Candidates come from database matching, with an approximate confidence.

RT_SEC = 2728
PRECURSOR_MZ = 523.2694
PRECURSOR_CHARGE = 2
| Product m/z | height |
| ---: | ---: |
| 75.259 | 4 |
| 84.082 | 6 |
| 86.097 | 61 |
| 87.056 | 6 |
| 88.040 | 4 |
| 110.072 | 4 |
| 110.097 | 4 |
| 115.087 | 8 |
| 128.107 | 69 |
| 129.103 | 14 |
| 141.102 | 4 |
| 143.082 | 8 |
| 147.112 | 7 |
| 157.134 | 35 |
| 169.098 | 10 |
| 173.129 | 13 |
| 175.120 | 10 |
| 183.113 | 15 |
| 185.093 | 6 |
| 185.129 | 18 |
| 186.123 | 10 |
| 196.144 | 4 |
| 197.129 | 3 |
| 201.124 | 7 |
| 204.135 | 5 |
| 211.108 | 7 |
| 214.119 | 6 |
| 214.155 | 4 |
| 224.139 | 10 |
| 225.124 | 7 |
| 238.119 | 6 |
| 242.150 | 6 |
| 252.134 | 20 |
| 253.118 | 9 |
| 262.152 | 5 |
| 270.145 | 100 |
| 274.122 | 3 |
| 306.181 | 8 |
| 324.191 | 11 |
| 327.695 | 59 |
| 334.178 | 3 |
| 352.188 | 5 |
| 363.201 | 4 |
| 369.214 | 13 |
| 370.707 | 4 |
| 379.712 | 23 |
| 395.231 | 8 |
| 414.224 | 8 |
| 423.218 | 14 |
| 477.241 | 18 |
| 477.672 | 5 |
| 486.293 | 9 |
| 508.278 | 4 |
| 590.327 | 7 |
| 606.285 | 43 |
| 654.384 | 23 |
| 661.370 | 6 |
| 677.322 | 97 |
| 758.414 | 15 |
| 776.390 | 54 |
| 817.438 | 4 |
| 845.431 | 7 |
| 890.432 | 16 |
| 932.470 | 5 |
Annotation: imm L/I at 86.097 | imm N at 87.056 | a1 at 128.107 | y1 at 175.120 | int. NV-CO at 186.123 | int. NV at 214.119 | a2 at 242.150 | b2-H2O at 252.134 | b2-NH3 at 253.118 | y2 at 262.152 | b2 at 270.145 | b3-NH3 at 352.188 | y3 at 363.201 | b3 at 369.214 | y4 at 477.241 | y5 at 606.285 | y6 at 677.322 | y7 at 776.390 | y8 at 890.432
Proposed peptides:
1. (+42.01)-LNVAENTSR: 0.70
2. something else: 0.30
Neutral mass: 1044.524 Da

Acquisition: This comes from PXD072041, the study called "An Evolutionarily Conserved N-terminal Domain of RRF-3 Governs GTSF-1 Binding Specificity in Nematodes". The study's record names Caenorhabditis briggsae and Pristionchus pacificus. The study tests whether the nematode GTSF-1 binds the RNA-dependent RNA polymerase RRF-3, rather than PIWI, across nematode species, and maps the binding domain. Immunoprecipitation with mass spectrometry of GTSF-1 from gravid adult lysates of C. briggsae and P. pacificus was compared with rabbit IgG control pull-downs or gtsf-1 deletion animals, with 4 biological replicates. Gravid adult lysate immunoprecipitation; short SDS-PAGE run, in-gel trypsin digestion, StageTip desalting; nano-LC C18 94 min gradient on Q Exactive Plus, top 10 data-dependent acquisition, label-free quantification with MaxQuant. Conditions of this sample: material: whole animals (gravid adults); genotype: wild type; treatment: IgG control (rabbit IgG); time: adult; extract: immunoprecipitation. Digestion protease: trypsin. Data were collected with HCD fragmentation on Q Exactive Plus.